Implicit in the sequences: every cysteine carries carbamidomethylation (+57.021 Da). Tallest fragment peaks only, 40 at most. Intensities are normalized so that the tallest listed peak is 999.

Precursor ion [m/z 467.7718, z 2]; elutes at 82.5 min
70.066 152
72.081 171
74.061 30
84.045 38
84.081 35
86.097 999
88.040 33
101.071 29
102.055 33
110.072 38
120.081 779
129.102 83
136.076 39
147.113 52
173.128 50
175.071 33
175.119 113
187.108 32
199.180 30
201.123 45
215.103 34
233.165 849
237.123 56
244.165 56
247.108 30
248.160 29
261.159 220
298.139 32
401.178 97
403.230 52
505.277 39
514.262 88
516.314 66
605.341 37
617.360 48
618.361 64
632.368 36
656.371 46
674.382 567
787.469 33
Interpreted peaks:
y1 +R	175.119
y3 +LD	403.230
y4 +L	516.314
y5 +T	617.360
y6 +G	674.382
y7 +L	787.469
b2 +FL	261.159
y6-H2O	656.371
a2	233.165
imm. T	74.061
imm. L/I	86.097
imm. D	88.040
imm. F	120.081
Candidates, best first:
#1 FLGTLLDR, 99%
Modifications: none
Monoisotopic mass: 933.5284 Da
Mass error: +0.7 ppm
Order not shown by the fragments: L6-D7

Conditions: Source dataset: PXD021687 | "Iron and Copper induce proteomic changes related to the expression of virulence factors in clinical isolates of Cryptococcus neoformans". The sample is from Cryptococcus neoformans VNI. Enzyme used for proteolysis: trypsin. Source instrument: Q Exactive HF.